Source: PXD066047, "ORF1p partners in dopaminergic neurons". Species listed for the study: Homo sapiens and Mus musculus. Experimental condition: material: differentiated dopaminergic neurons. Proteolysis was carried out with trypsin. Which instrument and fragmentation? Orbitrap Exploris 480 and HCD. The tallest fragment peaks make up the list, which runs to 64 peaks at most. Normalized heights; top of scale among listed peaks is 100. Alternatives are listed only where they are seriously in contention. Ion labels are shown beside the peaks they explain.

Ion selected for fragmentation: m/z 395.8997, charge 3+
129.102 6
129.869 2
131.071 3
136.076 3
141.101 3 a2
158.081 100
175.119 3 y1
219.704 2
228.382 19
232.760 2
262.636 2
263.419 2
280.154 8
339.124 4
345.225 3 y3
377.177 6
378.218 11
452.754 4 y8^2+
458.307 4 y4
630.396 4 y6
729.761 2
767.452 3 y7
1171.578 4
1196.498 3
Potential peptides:
1. APLHHATLLGR [high]
Modifications: none
Chemical formula: C53H88N18O13
Calculated monoisotopic mass: 1184.6778 Da
Precursor mass error: -0.5 ppm
Backbone bonds with an ion: 6 of 10
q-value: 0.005
Measured neutral mass: 1184.677 Da
Residues the ladder does not order: A1-L3, A6-T7, L9-G10